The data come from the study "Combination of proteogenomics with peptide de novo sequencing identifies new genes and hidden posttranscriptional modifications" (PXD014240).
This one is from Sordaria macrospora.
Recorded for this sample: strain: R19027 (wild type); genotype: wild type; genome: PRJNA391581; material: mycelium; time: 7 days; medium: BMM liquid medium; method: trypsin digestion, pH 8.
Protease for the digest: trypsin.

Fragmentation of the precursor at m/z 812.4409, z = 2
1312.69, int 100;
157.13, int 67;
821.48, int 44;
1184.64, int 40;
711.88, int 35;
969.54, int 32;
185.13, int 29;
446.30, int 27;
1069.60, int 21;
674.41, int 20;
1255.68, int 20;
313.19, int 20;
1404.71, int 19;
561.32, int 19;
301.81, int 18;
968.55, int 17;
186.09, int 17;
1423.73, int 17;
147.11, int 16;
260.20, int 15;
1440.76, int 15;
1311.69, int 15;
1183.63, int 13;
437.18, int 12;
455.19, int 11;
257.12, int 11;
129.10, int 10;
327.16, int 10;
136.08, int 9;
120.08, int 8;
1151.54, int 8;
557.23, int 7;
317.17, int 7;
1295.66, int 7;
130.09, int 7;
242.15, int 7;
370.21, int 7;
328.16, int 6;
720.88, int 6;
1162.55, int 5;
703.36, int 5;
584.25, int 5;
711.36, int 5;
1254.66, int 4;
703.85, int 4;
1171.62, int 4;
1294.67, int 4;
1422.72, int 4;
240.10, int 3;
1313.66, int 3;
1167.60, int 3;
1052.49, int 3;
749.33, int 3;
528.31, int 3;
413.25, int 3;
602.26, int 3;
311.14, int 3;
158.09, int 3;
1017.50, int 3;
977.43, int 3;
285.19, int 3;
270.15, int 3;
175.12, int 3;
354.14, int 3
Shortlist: {"AIQGANTFFLDSVIK": "high"}
PTMs: none | Explained intensity: 52% | Backbone bonds with an ion: 12 of 14 | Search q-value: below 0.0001 | Source protein: CENP-V/GFA domain-containing protein (SMACR_02738, A0A8S9A022) | Residues: 131-145 | Neutral mass: 1622.867 Da | Order not fixed by the main ion series: A1-I2, S12-V13
Matched peaks:
1312.69, int 100 = ?;
157.13, int 67 = a2;
821.48, int 44 = y7;
1184.64, int 40 = ?;
711.88, int 35 = y13-NH3(2+);
969.54, int 32 = ?;
185.13, int 29 = b2;
446.30, int 27 = y4;
1069.60, int 21 = y9;
674.41, int 20 = y6;
1255.68, int 20 = ?;
313.19, int 20 = b3;
1404.71, int 19 = ?;
561.32, int 19 = y5;
301.81, int 18 = ?;
968.55, int 17 = y8;
186.09, int 17 = internal QG;
1423.73, int 17 = ?;
147.11, int 16 = y1;
260.20, int 15 = y2;
1440.76, int 15 = ?;
1311.69, int 15 = y12;
1183.63, int 13 = y10;
437.18, int 12 = ?;
455.19, int 11 = ?;
257.12, int 11 = internal QGA;
129.10, int 10 = y1-H2O;
327.16, int 10 = ?;
136.08, int 9 = ?;
120.08, int 8 = immonium F;
1151.54, int 8 = ?;
557.23, int 7 = ?;
317.17, int 7 = ?;
1295.66, int 7 = ?;
130.09, int 7 = y1-NH3;
242.15, int 7 = internal IQ;
370.21, int 7 = b4;
328.16, int 6 = ?;
720.88, int 6 = ?;
1162.55, int 5 = ?;
703.36, int 5 = ?;
584.25, int 5 = ?;
711.36, int 5 = ?;
1254.66, int 4 = y11;
703.85, int 4 = ?;
1171.62, int 4 = ?;
1294.67, int 4 = y12-NH3;
1422.72, int 4 = y13-NH3;
240.10, int 3 = ?;
1313.66, int 3 = ?;
1167.60, int 3 = ?;
1052.49, int 3 = ?;
749.33, int 3 = ?;
528.31, int 3 = ?;
413.25, int 3 = ?;
602.26, int 3 = ?;
311.14, int 3 = ?;
158.09, int 3 = internal QG-CO;
1017.50, int 3 = ?;
977.43, int 3 = ?;
285.19, int 3 = a3;
270.15, int 3 = ?;
175.12, int 3 = ?;
354.14, int 3 = ?